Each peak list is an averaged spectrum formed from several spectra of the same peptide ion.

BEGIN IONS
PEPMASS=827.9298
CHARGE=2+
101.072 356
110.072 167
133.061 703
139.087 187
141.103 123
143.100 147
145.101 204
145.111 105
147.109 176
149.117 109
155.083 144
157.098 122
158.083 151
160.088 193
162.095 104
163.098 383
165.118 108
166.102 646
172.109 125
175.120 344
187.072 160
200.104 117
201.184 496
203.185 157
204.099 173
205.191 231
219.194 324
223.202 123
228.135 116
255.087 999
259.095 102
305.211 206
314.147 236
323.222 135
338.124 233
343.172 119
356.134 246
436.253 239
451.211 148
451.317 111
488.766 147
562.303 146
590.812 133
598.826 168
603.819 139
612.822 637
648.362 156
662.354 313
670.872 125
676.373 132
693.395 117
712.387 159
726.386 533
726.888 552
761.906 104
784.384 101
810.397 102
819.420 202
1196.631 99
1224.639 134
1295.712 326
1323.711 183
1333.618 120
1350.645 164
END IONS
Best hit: [iTRAQ8plex]-MTRPGEFTVQAN (99%)
Modified residues: an iTRAQ 8-plex tag on the N-terminus | Formula: C64[13C]7H115N20[15N]O22S | Explained intensity: 40% | Backbone bonds with an ion: 7 of 11 | Protein: Penicillin-binding protein 1B (mrcB, P02919) | Residues: 139-150 | Species: Escherichia coli | Residues the ladder does not order: T2-E6
Fragment annotation:
y(1): 133.06
b(8)²⁺: 612.82
b(10)²⁺+i: 726.89
b(10)²⁺: 726.39
Q immonium: 101.07
a(9): 1295.71
b(9)²⁺: 662.35
b(1): 436.25
y(3)-H2O: 314.15
whole tag: 305.21
parent-NH3²⁺: 819.42
b(9): 1323.71
y(2): 204.10
y(2)-NH3: 187.07
b(6)²⁺: 488.77
b(7)²⁺: 562.30
b(8)-H2O²⁺: 603.82
b(8): 1224.64
b(3)-NH3: 676.37
b(11)²⁺: 761.91
a(8): 1196.63

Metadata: Biological source: Escherichia coli. Fragmentation | HCD.